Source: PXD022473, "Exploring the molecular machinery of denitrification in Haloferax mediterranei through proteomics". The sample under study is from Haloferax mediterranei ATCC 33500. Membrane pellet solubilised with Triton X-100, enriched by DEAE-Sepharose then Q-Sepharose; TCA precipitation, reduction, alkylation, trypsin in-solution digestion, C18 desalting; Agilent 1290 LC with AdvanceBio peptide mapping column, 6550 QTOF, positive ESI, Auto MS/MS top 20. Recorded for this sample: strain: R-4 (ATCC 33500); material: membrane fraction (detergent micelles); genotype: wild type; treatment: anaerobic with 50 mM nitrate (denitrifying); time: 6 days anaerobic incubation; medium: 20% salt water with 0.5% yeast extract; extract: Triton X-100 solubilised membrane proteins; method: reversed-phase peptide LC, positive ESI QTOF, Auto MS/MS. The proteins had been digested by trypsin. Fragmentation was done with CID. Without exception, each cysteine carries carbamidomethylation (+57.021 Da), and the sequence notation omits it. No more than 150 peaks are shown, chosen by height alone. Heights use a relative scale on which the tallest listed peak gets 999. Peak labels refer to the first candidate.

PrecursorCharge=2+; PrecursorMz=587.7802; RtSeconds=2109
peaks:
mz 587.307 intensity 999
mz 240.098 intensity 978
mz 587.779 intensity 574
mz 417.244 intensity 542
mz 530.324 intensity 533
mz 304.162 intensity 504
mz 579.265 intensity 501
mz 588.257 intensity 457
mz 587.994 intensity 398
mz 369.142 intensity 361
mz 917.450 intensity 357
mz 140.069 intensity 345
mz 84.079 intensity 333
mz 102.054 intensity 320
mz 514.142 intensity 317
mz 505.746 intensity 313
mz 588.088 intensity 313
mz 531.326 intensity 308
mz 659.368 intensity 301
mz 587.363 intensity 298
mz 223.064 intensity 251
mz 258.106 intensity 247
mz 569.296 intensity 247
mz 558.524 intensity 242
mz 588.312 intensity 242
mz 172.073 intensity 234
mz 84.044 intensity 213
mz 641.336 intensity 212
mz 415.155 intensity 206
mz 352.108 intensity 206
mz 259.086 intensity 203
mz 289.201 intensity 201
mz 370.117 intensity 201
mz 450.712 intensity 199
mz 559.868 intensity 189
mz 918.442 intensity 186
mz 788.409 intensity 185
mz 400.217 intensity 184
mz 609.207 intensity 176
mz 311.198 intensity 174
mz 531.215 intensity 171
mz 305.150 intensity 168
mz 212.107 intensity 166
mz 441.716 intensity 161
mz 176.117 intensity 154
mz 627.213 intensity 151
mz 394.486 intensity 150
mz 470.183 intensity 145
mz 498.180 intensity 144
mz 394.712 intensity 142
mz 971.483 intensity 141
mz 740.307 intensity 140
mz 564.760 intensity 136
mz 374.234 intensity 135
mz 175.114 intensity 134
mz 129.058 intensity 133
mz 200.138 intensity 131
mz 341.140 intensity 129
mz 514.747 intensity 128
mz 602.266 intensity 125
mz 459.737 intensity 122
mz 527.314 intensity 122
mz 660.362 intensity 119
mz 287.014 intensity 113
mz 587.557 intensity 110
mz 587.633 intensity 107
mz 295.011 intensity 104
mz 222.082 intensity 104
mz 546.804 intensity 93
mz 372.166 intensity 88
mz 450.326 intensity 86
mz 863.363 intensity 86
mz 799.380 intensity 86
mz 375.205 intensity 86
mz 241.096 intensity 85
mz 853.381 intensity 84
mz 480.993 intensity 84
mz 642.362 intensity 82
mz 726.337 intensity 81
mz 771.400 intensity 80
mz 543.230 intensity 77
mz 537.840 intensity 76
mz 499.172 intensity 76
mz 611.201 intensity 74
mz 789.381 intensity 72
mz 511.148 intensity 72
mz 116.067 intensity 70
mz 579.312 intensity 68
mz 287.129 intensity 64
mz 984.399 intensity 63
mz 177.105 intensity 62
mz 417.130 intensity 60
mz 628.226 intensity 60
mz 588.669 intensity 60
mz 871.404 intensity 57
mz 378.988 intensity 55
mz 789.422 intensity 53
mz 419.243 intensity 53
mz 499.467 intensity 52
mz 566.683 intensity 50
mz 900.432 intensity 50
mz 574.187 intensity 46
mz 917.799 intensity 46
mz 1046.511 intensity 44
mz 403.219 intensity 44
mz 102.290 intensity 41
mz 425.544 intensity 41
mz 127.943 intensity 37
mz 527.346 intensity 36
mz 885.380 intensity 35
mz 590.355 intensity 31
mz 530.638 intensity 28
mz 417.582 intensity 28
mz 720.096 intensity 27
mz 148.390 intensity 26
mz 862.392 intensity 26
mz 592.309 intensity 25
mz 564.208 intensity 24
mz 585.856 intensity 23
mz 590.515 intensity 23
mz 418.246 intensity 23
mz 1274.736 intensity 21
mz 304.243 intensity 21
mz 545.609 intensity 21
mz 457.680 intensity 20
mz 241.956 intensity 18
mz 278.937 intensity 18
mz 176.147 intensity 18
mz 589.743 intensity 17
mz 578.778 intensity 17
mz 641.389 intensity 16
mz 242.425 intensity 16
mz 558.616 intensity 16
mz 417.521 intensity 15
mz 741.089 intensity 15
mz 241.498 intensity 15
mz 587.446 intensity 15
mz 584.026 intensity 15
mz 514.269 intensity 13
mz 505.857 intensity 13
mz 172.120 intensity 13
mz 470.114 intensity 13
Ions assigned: y2 (304.162) | y3 (417.244) | y4 (530.324) | y5 (659.368) | y6 (788.409) | y6^2+ (394.712) | y7 (917.450) | b2 (258.106) | b7 (871.404) | y2-NH3 (287.129) | y3-NH3 (400.217) | y6-NH3 (771.400) | y7-NH3 (900.432) | y7-NH3^2+ (450.712) | y8-NH3^2+ (514.747) | b2-H2O (240.098) | b3-H2O (369.142) | b3-NH3 (370.117) | b4-H2O (498.180) | b4-NH3 (499.172) | b5-H2O (627.213) | b6-H2O (740.307) | b7-H2O (853.381) | a1 (102.054) | precursor-H2O^2+ (578.778) | precursor-NH3^2+ (579.265) | precursor^2+ (587.779) | imm. E-H2O (84.044) | y3 iso1 (418.246) | y4 iso1 (531.326)
Possible peptides:
1. EQEEELLER: 99%
Mods: none
Monoisotopic mass: 1173.5513 Da
Precursor error: -4.7 ppm
Protein match: Probable branched-chain amino acid transport ATP-binding protein LivG (livG, I3R8C6)
Position in protein: 157-165
Observed mass: 1173.546 Da
Order not fixed by the main ion series: E1-Q2, E8-R9